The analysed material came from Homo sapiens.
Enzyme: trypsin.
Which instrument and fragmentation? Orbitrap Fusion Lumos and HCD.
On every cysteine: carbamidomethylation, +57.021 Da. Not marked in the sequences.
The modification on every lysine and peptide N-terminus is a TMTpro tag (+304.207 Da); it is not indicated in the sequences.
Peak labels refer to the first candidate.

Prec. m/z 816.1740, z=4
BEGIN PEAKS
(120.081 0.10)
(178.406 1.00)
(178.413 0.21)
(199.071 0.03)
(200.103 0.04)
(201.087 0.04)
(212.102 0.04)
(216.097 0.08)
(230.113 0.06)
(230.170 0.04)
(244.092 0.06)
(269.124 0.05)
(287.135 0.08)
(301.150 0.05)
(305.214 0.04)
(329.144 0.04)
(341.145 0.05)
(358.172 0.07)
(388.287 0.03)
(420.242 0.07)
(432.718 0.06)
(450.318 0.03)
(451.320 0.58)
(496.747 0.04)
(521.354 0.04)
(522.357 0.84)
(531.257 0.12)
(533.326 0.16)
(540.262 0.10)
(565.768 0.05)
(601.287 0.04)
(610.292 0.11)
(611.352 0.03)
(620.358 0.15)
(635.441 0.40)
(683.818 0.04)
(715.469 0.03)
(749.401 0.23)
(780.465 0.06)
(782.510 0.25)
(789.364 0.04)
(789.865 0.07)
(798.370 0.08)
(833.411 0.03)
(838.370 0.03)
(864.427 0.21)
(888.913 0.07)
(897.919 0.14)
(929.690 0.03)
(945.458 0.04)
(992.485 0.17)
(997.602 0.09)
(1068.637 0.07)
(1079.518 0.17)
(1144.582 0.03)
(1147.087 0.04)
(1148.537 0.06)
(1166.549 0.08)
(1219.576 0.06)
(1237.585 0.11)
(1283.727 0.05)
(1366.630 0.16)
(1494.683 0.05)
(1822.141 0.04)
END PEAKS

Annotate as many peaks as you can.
{"451.320": "y1", "522.357": "y2", "635.441": "y3", "782.510": "y4", "997.602": "y6", "1068.637": "y7", "1283.727": "y9", "420.242": "b1", "533.326": "b2", "620.358": "b3", "749.401": "b4", "864.427": "b5", "992.485": "b6", "1079.518": "b7", "1166.549": "b8", "1237.585": "b9", "1366.630": "b10", "1494.683": "b11", "1148.537": "b8-H2O", "1219.576": "b9-H2O", "200.103": "internal QA", "201.087": "internal AE", "212.102": "internal QT-H2O", "216.097": "internal QS", "230.113": "internal QT", "244.092": "internal DQ", "269.124": "internal ASQ-H2O", "287.135": "internal ASQ", "301.150": "internal TQA", "329.144": "internal AEQ", "358.172": "internal QTQ", "120.081": "imm(F)", "305.214": "intact tag"}

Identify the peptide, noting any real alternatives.
DISEDQSSAEQTQALASQASQFLAK (0.99)